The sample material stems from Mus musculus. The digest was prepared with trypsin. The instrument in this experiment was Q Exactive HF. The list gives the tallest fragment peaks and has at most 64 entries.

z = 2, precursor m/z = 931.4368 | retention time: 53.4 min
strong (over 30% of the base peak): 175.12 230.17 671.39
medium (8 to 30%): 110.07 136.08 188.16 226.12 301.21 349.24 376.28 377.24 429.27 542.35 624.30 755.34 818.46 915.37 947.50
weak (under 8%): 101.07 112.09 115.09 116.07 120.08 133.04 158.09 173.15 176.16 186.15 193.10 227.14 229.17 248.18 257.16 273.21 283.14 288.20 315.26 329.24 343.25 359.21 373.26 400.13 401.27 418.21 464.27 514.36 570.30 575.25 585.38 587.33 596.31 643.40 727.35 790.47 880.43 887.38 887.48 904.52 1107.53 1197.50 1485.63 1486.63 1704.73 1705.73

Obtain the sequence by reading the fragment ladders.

The neutral mass is 1860.859 Da for the 2+ precursor at m/z 931.4368.

The y series is read from the C-terminus and starts from water plus a proton (19.018):
y1 175.12: +156.10 = R
y3 373.26: +198.14 = a mass that would fit V + V
y ion 947.50: +574.24 = residues not identified by this step
y ion 1107.53: +160.03 = C(+57.02)
y ion 1485.63: +378.10 = residues not identified by this step
Last y ion to whole peptide (MH+): 376.24 = F with the terminal +229.16

From a start of one proton (1.007), the b ions read from the N-terminal end:
b1 377.24: +376.23 = F with the terminal +229.16
b2 464.27: +87.03 = S
b3 624.30: +160.03 = C(+57.02)
b4 755.34: +131.04 = M
b5 915.37: +160.03 = C(+57.02)
b ion 1197.50: +282.13 = residues not identified by this step

From b 1197.50, y 373.26 and the neutral mass: 292.11 = maybe E + Y; order not shown

Result: [TMT6plex]-FSC[Carbamidomethyl]MC[Carbamidomethyl]<gap 282.13><gap 292.11><gap 198.14>R, incomplete where a mass is shown.

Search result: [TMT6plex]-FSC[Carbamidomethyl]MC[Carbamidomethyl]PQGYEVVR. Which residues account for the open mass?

282.13 Da is PQG, whose residues add up to 282.133.
292.11 Da is YE, whose residues add up to 292.106.
198.14 Da is VV, whose residues add up to 198.137.
Total: 1860.852 Da calculated, 1860.859 Da from the precursor.

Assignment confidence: 0.99
What each peak is: 101.07: immonium Q | 112.09: immonium R-NH3 | 120.08: immonium F | 133.04: immonium C(cam) | 136.08: immonium Y | 158.09: y1-NH3 | 175.12: y1 | 230.17: intact tag | 257.16: y2-NH3 | 283.14: internal PQG | 349.24: a1 | 373.26: y3 | 377.24: b1 | 464.27: b2 | 575.25: internal PQGYE | 596.31: a3 | 624.30: b3 | 727.35: a4 | 755.34: b4 | 887.38: a5 | 915.37: b5 | 947.50: y8 | 1107.53: y9 | 1197.50: b8 | 1485.63: y12 | 1486.63: y12 M+1